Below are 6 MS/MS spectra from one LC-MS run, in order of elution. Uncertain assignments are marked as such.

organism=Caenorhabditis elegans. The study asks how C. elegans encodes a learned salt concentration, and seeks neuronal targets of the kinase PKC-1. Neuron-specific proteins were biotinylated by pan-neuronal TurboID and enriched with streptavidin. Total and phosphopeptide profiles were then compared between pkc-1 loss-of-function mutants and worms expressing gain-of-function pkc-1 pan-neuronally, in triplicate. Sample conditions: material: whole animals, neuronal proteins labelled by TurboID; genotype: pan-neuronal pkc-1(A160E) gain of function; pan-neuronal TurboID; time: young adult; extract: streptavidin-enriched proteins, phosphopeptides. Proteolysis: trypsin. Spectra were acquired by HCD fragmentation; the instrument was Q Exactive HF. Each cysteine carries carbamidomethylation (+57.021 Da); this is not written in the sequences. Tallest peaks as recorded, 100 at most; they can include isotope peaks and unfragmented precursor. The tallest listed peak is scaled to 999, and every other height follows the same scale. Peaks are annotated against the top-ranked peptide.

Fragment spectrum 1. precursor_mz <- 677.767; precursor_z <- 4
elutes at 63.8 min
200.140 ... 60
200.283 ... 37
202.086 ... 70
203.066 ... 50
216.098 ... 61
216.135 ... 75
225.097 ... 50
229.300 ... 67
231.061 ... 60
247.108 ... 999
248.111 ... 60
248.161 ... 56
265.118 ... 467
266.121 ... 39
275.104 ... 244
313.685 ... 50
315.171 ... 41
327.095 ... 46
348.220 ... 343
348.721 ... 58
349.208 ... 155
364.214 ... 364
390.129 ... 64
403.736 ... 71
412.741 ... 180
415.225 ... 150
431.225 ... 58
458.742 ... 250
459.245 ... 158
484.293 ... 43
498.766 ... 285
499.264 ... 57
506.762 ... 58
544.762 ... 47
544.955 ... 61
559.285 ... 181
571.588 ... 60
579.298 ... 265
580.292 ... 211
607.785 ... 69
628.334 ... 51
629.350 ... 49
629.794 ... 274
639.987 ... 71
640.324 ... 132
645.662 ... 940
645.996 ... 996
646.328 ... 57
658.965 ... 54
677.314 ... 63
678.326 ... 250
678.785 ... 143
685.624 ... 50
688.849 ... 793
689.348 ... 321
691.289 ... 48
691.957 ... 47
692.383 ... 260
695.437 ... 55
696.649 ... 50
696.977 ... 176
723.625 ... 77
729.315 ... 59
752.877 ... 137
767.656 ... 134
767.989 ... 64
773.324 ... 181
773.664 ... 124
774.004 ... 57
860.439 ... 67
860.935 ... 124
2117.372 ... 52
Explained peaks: y2 +TK 248.161 | y3 +T 349.208 | y5 +TE 579.298 | y6 +I 692.383 | y7^2 +H 415.225 | y8^2 +S 458.742 | y10^2 +GD 544.762 | y11^2 +A 580.292 | y15^3 571.588 | y18^3 +DDE 691.289 | b2-H2O 275.104 | b3-H2O 390.129 | a2 265.118 | a2 13C 266.121 | y8^2 13C 459.245
First choice: EYDDNDDETRS(ph)EAGDSHITETTK [uncertain]; else EYDDNDDET(ph)RSEAGDSHITETTK [uncertain]
The doubt is over which residue is modified.
Protein match: AO13 ankyrin (unc-44, Q17343)
Neutral mass: 2707.039 Da

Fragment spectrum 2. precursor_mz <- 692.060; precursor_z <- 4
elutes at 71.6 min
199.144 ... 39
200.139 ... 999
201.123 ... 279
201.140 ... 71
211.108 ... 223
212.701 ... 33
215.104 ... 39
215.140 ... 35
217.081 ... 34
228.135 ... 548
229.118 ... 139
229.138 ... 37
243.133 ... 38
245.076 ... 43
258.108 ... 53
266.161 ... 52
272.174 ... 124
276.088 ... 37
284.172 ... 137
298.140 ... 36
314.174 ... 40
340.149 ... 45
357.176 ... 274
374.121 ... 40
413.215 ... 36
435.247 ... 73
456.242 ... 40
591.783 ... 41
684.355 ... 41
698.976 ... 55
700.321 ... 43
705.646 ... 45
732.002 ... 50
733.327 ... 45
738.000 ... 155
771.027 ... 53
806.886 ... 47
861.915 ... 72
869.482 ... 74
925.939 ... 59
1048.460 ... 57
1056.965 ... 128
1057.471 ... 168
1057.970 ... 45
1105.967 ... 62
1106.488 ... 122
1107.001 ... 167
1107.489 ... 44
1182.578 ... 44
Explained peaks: -
First choice: none found
Neutral mass: 2764.211 Da

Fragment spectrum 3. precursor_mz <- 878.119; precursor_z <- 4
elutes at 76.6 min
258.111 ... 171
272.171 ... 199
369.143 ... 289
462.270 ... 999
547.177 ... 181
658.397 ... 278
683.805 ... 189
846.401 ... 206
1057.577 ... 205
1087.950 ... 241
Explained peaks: y4 462.270 | y6 +PV 658.397 | y20^2 1087.950 | b3-H2O 258.111
First choice: SSTEANNENDTTASDQSSPHQHSAMGS(ph)PVPFAK [outside chance]; else SSTEANNENDTTASDQSS(ph)PHQHSAMGSPVPFAK [outside chance]
The doubt is over which residue is modified.
Neutral mass: 3508.447 Da

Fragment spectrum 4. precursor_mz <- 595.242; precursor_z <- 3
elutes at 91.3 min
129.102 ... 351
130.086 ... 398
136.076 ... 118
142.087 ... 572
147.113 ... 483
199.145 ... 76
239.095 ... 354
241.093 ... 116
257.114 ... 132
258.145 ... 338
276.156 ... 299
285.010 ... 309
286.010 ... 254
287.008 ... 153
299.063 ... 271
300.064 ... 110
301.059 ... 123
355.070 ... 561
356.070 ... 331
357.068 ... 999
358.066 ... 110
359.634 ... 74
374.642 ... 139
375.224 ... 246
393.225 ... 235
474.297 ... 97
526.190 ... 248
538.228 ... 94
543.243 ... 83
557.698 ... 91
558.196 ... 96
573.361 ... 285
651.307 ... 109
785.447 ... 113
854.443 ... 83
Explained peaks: -
First choice: no peptide assigned
Neutral mass: 1782.704 Da

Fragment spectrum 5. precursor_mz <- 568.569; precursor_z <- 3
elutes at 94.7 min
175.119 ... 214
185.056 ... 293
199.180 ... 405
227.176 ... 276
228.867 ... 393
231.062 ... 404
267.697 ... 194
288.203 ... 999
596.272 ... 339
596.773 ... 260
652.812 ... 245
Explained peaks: y1 +R 175.119 | y2 +L 288.203 | b2 +DD 231.062 | y10-H3PO4^2 596.272 | y11-H3PO4^2 652.812 | y10-H3PO4^2 13C 596.773
First choice: DDALDS(ph)EDFGRDLR [probable]
Chemical formula: C66H103N20O31P
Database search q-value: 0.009
Protein match: Spectrin alpha chain (spc-1, Q21408)
Neutral mass: 1702.685 Da

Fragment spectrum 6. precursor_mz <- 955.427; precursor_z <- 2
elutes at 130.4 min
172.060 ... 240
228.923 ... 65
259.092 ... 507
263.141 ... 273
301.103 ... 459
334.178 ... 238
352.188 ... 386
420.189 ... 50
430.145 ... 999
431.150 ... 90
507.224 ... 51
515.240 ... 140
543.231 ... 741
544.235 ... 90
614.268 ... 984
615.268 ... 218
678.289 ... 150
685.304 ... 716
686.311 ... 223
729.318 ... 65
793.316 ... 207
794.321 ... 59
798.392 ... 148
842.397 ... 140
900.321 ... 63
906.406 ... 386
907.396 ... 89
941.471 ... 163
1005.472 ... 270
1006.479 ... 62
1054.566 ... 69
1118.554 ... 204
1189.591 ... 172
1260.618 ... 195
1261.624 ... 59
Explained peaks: -
First choice: no peptide assigned
Neutral mass: 1908.839 Da